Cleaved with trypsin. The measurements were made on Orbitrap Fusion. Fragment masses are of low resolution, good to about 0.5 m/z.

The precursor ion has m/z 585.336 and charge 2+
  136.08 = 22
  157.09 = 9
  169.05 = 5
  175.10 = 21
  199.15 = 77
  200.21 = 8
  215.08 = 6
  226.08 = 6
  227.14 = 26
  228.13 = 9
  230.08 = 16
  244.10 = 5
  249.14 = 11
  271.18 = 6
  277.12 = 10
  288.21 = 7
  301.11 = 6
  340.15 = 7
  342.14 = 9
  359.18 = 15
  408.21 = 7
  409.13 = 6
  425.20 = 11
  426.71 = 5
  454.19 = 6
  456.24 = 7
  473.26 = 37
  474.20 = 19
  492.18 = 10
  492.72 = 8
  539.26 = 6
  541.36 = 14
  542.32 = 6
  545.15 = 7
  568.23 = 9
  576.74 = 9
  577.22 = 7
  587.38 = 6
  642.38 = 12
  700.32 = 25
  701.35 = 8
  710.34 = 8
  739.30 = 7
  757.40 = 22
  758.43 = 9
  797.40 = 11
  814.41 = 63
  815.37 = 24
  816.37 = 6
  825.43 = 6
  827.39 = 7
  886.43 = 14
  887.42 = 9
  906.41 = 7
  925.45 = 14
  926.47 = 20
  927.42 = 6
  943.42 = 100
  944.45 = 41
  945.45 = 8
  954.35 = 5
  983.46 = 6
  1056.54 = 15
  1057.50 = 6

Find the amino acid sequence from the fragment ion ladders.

The precursor appears at m/z 585.336 with charge 2+; its neutral mass is 1168.657 Da.

y series (read from the C-terminus; start 19.018, water plus a proton):
y1 175.10: +156.08 = R
y2 288.21: +113.11 = L/I
y3 359.18: +70.97 = A
y4 473.26: +114.08 = N
y6 700.32: +227.06 = a gap (could be A + R, or K/Q + V, or L/I + N, in either order)
y7 814.41: +114.09 = N
y8 943.42: +129.01 = E
y9 1056.54: +113.12 = L/I
Between the last y ion and the whole peptide (MH+): 113.12 = L/I

Together the steps give LLEN<227.06>NALR, with each open stretch written as its mass. Mass does not tell L from I, so L stands for either.

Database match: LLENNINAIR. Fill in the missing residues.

227.06: NI, 227.127 by calculation
The peptide's calculated mass is 1168.656 Da.

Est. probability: 99%
Fragment matches: 157.09 y1-H2O | 175.10 y1 | 199.15 a2 | 227.14 b2 | 271.18 y2-NH3 | 288.21 y2 | 342.14 y3-NH3 | 359.18 y3 | 456.24 y4-NH3 | 473.26 y4 | 700.32 y6 | 701.35 y6 13C | 797.40 y7-NH3 | 814.41 y7 | 815.37 y7 13C | 925.45 y8-H2O | 926.47 y8-NH3 | 927.42 y8-NH3 13C | 943.42 y8 | 944.45 y8 13C | 1056.54 y9 | 1057.50 y9 13C